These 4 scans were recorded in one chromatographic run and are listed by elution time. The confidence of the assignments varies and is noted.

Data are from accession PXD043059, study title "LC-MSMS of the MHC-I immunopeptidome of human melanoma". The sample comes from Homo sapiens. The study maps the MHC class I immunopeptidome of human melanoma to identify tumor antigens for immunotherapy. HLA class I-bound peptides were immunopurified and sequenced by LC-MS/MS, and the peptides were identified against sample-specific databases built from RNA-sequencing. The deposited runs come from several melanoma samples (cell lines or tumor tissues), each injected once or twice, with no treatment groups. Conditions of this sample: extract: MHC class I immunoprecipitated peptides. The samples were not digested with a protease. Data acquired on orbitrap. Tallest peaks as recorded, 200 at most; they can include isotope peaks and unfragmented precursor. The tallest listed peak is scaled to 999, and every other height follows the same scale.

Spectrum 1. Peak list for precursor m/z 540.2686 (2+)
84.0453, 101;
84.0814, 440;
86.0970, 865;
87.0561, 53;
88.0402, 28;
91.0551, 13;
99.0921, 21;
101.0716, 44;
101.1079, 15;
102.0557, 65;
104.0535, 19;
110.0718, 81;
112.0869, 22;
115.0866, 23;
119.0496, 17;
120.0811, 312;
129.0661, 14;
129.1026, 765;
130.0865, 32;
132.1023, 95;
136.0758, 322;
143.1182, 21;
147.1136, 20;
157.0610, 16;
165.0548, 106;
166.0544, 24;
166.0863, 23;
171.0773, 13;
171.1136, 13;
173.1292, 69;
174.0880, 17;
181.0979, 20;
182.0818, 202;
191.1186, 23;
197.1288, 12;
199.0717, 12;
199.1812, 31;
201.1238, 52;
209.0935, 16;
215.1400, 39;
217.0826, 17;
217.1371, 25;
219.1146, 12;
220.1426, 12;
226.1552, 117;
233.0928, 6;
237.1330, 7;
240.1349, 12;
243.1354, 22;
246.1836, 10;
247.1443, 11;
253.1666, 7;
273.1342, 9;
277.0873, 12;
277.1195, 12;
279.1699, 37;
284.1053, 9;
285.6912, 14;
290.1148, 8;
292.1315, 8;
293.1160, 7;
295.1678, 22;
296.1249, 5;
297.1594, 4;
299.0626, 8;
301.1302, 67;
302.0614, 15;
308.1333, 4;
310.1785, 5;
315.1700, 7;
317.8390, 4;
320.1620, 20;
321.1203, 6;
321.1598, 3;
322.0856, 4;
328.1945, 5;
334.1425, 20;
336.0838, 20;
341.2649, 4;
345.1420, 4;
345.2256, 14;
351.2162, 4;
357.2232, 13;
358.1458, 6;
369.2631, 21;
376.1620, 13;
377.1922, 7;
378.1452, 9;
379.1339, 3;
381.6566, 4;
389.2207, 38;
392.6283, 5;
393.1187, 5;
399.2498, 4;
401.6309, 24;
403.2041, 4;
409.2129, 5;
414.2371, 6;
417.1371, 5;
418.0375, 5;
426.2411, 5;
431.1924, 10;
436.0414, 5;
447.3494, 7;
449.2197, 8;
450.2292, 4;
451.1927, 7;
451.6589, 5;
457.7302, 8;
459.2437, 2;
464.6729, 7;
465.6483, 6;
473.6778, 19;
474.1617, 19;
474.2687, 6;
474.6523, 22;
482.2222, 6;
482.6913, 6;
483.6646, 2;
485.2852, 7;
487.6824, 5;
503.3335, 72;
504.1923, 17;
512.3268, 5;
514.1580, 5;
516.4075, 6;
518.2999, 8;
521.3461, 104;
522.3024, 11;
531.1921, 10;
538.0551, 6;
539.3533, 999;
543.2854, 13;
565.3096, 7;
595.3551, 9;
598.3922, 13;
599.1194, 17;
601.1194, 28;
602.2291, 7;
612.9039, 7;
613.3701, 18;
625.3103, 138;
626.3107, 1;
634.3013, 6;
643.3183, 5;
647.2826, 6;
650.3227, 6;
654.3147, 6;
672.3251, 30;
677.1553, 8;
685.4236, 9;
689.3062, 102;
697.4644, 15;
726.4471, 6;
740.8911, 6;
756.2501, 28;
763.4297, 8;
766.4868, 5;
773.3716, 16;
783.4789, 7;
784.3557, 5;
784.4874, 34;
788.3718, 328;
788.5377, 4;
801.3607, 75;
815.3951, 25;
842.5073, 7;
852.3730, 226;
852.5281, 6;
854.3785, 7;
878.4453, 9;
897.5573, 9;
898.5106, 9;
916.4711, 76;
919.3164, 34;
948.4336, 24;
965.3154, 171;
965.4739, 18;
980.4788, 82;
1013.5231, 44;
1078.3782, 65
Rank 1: none found

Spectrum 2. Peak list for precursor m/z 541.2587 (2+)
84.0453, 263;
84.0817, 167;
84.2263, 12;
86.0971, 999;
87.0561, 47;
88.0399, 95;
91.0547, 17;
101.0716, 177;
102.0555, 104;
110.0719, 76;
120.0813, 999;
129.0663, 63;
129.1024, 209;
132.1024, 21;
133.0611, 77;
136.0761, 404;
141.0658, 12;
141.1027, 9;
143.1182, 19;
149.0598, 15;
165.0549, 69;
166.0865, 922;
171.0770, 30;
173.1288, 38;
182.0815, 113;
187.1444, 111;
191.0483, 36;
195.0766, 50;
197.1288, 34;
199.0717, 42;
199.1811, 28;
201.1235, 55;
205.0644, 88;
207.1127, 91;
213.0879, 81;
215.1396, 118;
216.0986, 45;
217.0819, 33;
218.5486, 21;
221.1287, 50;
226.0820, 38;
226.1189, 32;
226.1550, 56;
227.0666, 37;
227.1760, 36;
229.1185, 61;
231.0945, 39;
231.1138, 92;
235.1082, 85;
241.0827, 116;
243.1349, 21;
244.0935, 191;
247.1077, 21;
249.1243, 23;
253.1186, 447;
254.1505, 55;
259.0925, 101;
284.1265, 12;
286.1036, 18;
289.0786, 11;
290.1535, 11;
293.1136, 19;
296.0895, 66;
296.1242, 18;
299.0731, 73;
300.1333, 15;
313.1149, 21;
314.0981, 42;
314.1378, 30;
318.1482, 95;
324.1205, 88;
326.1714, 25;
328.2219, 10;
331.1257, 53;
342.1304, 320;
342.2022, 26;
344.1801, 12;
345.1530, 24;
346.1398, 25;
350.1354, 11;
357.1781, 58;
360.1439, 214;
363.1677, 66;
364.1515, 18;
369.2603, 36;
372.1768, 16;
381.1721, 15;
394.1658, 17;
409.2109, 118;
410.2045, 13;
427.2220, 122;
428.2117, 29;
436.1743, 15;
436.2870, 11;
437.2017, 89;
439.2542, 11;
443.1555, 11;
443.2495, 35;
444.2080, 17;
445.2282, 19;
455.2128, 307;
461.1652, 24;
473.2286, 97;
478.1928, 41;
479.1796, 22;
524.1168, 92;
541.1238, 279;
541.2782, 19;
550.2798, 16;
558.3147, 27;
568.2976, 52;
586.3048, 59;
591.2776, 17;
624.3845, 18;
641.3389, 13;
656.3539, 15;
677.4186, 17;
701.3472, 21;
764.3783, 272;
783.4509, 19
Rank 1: EETLLDQSF (99%)
Bond coverage: 7 of 8 | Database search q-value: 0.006
Peak annotations: Imm-E-H2O (84.0453) | Imm-L/I (86.0971) | Imm-D (88.0399) | Imm-Q (101.0716) | a1 (102.0555) | Imm-F (120.0813) | y1 (166.0865) | internal TL-CO (187.1444) | internal TL-H2O (197.1288) | internal LL-CO (199.1811) | internal LD-CO (201.1235) | internal TL (215.1396) | internal QS (216.0986) | internal LL (227.1760) | internal LD (229.1185) | a2 (231.0945) | y2-H2O (235.1082) | b2-H2O (241.0827) | internal DQ (244.0935) | y2 (253.1186) | b2 (259.0925) | internal DQS-H2O (313.1149) | internal ETL-H2O (326.1714) | internal TLL (328.2219) | internal DQS (331.1257) | b3-H2O (342.1304) | internal LLD (342.2022) | internal ETL (344.1801) | internal LDQ (357.1781) | b3 (360.1439) | y3-H2O (363.1677) | y3-NH3 (364.1515) | y3 (381.1721) | internal TLLD (443.2495) | internal LDQS (444.2080) | a4 (445.2282) | b4-H2O (455.2128) | b4 (473.2286) | y4-H2O (478.1928) | y4-NH3 (479.1796) | a5 (558.3147) | b5-H2O (568.2976) | b5 (586.3048) | y5-H2O (591.2776) | b6 (701.3472)

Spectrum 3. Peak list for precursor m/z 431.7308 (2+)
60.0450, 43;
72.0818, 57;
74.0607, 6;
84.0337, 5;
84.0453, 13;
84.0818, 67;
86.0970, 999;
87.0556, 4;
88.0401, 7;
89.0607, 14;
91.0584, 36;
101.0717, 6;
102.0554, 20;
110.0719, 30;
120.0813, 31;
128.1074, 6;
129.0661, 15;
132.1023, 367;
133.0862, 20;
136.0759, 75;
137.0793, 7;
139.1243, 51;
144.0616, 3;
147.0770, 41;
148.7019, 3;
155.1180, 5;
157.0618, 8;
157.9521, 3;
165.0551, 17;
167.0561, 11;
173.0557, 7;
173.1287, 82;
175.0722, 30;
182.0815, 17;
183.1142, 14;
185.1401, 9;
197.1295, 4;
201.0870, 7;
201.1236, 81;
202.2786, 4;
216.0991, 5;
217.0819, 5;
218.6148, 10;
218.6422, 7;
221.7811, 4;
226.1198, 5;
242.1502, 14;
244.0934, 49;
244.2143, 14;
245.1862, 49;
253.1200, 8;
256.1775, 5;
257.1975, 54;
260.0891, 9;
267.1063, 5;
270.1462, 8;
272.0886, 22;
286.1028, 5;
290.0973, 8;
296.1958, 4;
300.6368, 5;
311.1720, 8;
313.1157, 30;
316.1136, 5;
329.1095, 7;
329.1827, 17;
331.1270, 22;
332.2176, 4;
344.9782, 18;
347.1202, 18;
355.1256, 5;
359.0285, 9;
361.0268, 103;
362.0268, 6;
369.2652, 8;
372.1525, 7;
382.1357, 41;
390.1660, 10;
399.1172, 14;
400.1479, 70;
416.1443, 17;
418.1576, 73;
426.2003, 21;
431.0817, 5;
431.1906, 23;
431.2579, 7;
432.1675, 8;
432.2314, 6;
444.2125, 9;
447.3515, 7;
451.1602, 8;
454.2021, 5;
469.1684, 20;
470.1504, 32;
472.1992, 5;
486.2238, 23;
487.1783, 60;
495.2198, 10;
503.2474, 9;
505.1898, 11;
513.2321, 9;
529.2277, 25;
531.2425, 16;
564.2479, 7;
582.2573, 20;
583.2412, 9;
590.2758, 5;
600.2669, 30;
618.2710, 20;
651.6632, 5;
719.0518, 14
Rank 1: SSDGAISLL (95%)
Bond coverage: 7 of 8 | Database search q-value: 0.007
Peak annotations: a1 (60.0450) | Imm-L/I (86.0970) | Imm-D (88.0401) | internal GA-CO (101.0717) | internal GA (129.0661) | y1 (132.1023) | a2 (147.0770) | b2-H2O (157.0618) | internal DG (173.0557) | internal IS-CO (173.1287) | b2 (175.0722) | internal IS-H2O (183.1142) | internal IS (201.1236) | internal GAI (242.1502) | internal DGA (244.0934) | y2 (245.1862) | internal SDG (260.0891) | b3-H2O (272.0886) | b3 (290.0973) | b4-H2O (329.1095) | internal GAIS (329.1827) | internal SDGA (331.1270) | y3 (332.2176) | b4 (347.1202) | b5-H2O (400.1479) | b5 (418.1576) | a6 (503.2474) | b6-H2O (513.2321) | b6 (531.2425) | a7 (590.2758) | b7-H2O (600.2669) | b7 (618.2710)

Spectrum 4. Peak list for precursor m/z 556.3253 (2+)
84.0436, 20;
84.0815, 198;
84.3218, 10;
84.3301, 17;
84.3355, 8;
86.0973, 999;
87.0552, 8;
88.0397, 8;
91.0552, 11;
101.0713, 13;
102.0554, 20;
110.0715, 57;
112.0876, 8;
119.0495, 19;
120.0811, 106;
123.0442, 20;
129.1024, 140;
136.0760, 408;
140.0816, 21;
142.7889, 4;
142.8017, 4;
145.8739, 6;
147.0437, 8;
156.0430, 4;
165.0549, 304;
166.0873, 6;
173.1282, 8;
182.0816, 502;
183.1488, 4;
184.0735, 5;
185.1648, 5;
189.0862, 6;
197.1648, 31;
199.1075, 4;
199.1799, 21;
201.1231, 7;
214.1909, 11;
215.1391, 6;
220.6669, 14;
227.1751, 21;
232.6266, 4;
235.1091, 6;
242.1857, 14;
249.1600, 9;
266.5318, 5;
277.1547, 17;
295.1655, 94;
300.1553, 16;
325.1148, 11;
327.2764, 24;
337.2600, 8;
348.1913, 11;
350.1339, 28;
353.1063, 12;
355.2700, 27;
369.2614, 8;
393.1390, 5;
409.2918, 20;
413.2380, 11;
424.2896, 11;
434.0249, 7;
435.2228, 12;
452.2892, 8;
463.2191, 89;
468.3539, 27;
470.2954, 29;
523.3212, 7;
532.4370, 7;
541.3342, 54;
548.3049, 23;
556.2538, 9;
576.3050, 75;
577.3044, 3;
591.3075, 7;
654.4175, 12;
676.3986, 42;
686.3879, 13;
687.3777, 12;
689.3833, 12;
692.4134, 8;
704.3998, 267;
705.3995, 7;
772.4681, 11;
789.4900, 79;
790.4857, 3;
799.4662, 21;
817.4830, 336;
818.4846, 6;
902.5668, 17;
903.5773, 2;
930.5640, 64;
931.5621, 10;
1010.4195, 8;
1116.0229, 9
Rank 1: KLLDAYLLY (98%)
Bond coverage: 7 of 8 | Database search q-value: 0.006
Peak annotations: Imm-K-NH3 (84.0815) | Imm-L/I (86.0973) | Imm-D (88.0397) | Imm-Y (136.0760) | y1 (182.0816) | internal LL-CO (199.1799) | a2 (214.1909) | internal LL (227.1751) | internal AY (235.1091) | b2 (242.1857) | y2-H2O (277.1547) | y2 (295.1655) | internal LDA (300.1553) | a3 (327.2764) | b3-H2O (337.2600) | internal AYL (348.1913) | internal DAY (350.1339) | b3 (355.2700) | internal LLDA (413.2380) | b4-H2O (452.2892) | internal LDAY (463.2191) | b4 (470.2954) | b5-H2O (523.3212) | b5 (541.3342) | a6 (676.3986) | b6-H2O (686.3879) | b6-NH3 (687.3777) | b6 (704.3998) | b6 13C (705.3995) | a7 (789.4900) | b7-H2O (799.4662) | b7 (817.4830) | b7 13C (818.4846) | a8 (902.5668) | a8 13C (903.5773) | b8 (930.5640) | b8 13C (931.5621)